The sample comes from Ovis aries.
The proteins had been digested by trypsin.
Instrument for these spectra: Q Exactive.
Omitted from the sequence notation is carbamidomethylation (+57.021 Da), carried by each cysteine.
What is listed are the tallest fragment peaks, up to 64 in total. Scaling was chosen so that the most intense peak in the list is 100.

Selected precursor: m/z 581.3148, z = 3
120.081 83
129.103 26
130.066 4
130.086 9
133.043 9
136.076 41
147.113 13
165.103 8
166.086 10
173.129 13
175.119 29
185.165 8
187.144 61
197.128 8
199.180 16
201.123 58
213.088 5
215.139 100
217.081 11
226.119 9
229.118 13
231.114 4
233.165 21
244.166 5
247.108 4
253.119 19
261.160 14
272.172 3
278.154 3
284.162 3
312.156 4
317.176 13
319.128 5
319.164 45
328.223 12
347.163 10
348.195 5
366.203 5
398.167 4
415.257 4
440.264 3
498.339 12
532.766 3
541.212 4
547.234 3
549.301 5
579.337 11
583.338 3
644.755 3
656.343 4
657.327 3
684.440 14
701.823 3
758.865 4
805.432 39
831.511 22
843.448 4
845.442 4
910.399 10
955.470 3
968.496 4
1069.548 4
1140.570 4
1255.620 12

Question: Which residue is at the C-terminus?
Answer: Residue: arginine (R).

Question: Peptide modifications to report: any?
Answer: Negative.

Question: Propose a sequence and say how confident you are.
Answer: IFIIDATYPEHIGPR [99%]

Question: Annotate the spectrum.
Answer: 120.081 F immonium, 136.076 Y immonium, 165.103 y3^2+, 175.119 y1, 233.165 a2, 261.160 b2, 272.172 y2, 579.337 y5, 805.432 y7, 968.496 y8, 1069.548 y9

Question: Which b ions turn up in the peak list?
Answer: b2.